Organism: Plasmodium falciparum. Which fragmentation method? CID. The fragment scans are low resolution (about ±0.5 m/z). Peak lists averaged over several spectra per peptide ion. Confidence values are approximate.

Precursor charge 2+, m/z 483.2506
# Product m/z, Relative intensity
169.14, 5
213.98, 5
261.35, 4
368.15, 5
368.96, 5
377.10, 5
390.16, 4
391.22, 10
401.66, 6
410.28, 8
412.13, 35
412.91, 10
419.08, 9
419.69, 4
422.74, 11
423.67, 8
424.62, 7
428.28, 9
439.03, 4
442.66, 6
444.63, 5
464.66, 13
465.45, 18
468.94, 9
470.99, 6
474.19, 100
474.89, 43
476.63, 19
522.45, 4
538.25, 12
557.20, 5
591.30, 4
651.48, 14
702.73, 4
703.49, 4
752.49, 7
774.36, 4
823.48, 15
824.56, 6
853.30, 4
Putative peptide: [+28.0313]-NATLFEDK
Estimated confidence: almost certain, 98%
Modifications: dimethylation on the N-terminus | Formula: C43H68N10O15 | Theoretical neutral mass: 964.4866 Da | Order not shown by the fragments: E6-K8
Annotated peaks:
y3	391.22
b4-H2O	410.28
y7++	412.13
b4	428.28
precursor-H2O++	474.19
y4	538.25
y5	651.48
y6	752.49
y7	823.48
y7 iso1	824.56